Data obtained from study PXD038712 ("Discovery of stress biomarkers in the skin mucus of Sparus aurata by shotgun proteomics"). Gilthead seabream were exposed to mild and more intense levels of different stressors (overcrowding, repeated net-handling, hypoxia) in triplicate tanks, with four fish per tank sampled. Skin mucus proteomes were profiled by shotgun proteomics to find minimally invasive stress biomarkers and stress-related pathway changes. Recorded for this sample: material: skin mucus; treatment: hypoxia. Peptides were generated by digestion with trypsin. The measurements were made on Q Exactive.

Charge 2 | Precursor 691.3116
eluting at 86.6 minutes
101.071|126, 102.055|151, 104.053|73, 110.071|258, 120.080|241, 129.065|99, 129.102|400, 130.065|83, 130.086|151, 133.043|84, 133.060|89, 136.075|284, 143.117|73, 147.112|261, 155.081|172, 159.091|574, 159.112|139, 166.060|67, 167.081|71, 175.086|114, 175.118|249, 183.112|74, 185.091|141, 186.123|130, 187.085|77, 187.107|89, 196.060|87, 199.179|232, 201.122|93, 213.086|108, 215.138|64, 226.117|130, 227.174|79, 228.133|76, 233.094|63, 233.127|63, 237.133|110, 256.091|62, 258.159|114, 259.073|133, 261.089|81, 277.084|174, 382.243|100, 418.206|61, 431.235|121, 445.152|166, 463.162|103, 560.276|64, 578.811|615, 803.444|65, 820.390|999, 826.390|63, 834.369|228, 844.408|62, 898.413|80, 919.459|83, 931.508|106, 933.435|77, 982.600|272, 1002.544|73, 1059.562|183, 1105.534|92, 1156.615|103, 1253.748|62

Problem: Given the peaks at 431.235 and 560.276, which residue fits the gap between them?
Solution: The distance between the peaks is 129.041, which fits the residue mass of glutamate (E), 129.043.

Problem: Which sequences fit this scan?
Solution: EM[Oxidation]WVPYEAGQR [very strong, 99%]

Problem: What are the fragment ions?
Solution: y1 at 175.118 | y4 at 431.235 | y5 at 560.276 | y7 at 820.390 | y8 at 919.459 | y9 at 1105.534 | b2 at 277.084 | b3 at 463.162 | b2-CH4SO at 213.086 | b2-H2O at 259.073 | b3-H2O at 445.152 | a1 at 102.055 | Q immonium at 101.071 | M immonium at 104.053 | Y immonium at 136.075 | W immonium at 159.091
Apparently also in the isolation window: LIPGAGATEIELAK, charge 2, m/z 691.90; its peaks: y1 at 147.112 | b2 at 227.174 | y7 at 803.444 | y9 at 931.508 | y10 at 1002.544 | y11 at 1059.562 | y12 at 1156.615